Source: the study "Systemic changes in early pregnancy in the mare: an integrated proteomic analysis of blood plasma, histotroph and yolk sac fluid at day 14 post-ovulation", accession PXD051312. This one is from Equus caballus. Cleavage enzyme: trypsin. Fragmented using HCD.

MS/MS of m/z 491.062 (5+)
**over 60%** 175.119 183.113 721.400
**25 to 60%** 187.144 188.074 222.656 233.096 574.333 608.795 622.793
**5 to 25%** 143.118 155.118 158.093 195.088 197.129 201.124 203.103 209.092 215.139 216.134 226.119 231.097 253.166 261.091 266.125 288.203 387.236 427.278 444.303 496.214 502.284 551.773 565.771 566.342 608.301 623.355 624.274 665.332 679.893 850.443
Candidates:
- EVAGHTEQLQINKTEITDLRR (prob. 90%)
Chemical formula: C103H175N33O36
Bonds covered: 6 of 20
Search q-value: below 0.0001
Neutral mass: 2450.274 Da
Identified fragments:
175.119	y1
222.656	y3 2+
201.124	a2
502.284	y8 2+
444.303	y3
679.893	y11 2+
266.125	int(AGH)
158.093	y1-NH3
387.236	y6 2+
623.355	y10 2+
496.214	int(HTEQ)
427.278	y3-NH3